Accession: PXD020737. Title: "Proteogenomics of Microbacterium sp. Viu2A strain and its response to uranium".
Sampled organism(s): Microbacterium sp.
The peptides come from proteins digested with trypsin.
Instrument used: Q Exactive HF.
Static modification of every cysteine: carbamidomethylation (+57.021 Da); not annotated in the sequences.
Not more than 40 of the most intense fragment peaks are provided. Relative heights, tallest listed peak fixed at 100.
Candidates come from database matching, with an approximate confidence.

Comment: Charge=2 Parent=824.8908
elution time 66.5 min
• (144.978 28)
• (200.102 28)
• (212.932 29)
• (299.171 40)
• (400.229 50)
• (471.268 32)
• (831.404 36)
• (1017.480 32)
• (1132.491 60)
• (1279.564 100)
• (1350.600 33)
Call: VAQAFDADSSWAPQR
Reliability: high, 99%
Modifications: none | Elemental formula: C72H105N21O24 | Explained intensity: 88% | Cleavages seen: 7 of 14 | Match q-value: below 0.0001
Annotated peaks: 200.102 (internal-AQ) | 299.171 (b3) | 400.229 (y3) | 471.268 (y4) | 831.404 (y7) | 1017.480 (y9) | 1132.491 (y10) | 1279.564 (y11) | 1350.600 (y12)